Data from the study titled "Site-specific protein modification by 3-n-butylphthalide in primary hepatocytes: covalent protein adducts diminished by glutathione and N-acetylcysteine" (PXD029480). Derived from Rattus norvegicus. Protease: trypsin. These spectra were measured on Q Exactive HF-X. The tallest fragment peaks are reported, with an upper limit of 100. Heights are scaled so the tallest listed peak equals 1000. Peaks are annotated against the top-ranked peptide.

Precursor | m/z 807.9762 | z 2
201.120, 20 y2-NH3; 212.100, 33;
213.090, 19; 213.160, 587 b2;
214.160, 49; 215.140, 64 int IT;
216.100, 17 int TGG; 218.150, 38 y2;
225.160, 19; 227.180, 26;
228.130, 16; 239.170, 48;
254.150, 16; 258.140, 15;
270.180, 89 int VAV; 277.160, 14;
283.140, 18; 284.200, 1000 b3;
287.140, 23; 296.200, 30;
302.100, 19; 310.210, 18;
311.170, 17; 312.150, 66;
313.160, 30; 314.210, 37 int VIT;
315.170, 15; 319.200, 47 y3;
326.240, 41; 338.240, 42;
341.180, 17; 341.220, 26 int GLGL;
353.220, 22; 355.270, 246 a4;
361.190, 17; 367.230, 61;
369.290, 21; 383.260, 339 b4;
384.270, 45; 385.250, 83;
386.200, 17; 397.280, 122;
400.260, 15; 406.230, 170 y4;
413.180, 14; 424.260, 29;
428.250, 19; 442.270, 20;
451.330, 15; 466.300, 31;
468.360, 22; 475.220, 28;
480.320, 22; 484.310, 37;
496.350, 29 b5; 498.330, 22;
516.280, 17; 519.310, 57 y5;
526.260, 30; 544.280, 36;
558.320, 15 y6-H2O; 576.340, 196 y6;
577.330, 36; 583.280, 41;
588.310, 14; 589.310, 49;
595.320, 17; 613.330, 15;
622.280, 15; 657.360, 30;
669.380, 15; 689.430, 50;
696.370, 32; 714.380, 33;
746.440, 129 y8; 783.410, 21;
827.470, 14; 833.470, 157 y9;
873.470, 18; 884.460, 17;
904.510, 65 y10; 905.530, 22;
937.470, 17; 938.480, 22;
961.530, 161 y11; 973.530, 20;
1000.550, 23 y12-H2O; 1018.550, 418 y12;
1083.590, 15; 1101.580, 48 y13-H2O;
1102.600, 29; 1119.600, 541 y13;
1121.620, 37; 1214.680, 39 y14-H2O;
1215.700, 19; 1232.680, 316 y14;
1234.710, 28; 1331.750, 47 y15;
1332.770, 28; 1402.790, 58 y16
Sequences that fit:
1) LVAVITGGASGLGLSTAK - 99%
Elemental formula: C71H127N19O23; Calculated mass: 1613.9352 Da; Mass error: +1.6 ppm; Cleavages seen: 14 of 17; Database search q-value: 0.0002; Organism: Rattus norvegicus; Cleavage: one end was not made by the enzyme; Residues whose order the peaks leave open: L1-V2, G11-L12, A17-K18